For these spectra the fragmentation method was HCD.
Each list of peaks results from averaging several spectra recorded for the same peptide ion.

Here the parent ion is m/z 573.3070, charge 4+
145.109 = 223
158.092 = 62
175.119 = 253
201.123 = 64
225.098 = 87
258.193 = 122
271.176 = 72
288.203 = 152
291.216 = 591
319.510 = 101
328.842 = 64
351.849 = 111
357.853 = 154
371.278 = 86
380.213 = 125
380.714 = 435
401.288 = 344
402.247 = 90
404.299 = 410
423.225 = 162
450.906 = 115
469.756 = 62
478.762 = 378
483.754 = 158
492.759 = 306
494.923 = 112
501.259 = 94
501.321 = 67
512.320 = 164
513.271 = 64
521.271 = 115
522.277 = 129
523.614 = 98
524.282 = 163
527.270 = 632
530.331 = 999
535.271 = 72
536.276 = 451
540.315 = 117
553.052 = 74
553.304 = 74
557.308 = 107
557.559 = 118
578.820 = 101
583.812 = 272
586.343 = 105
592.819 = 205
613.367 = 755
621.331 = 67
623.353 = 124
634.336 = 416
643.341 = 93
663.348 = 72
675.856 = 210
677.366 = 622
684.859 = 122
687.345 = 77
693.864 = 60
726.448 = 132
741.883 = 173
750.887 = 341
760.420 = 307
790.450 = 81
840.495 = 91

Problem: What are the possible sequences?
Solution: (+144.10)-NNK(+144.10)DSHSLTTNIM(+15.99)EILR [almost certain]

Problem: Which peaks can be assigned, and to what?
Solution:
y4+: 530.331
y5-CH4SO+: 613.367
b7-H2O++: 527.270
y5+: 677.366
b7++: 536.276
b4++: 380.714
b9-H2O++: 634.336
y3+: 401.288
b11++: 750.887
b4+: 760.420
b6++: 492.759
b8-H2O++: 583.812
y1+: 175.119
cleaved tag: 145.109
b8++: 592.819
b11-H2O++: 741.883
y4-H2O+: 512.320
b6-H2O++: 483.754
b7+++: 357.853
y2+: 288.203
y6-CH4SO+: 726.448
b10-H2O++: 684.859
prec-CH4SO++++ M+1: 557.559
prec-CH4SO++++: 557.308
b9++: 643.341
y7-CH4SO+: 840.495
internal SH: 225.098
y6+: 790.450
y2-NH3+: 271.176
b6+++: 328.842
internal SL: 201.123
y1-NH3+: 158.092
b10++: 693.864

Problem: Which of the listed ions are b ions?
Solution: b4, b6, b7, b8, b9, b10 and b11.